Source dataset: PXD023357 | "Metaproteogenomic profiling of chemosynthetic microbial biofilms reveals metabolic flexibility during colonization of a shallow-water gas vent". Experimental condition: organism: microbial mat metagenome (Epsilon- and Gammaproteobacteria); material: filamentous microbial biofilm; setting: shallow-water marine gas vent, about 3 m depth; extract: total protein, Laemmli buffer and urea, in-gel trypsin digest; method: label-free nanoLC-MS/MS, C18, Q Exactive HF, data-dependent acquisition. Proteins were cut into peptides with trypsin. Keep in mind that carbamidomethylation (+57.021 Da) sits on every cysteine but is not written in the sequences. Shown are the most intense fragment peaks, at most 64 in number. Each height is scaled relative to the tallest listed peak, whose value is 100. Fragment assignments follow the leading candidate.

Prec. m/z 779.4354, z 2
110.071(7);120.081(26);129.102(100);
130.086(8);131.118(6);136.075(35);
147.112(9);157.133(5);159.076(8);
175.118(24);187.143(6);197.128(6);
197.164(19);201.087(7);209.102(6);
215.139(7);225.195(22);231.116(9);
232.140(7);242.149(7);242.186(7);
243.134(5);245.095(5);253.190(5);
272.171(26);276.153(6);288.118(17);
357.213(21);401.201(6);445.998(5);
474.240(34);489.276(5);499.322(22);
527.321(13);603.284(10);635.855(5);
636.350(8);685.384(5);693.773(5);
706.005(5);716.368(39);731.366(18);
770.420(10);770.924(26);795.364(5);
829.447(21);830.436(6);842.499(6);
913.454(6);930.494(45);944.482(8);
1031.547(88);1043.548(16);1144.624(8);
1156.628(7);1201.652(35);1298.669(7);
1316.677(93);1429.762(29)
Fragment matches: -
Candidates, best first: unassigned
Precursor neutral mass: 1556.856 Da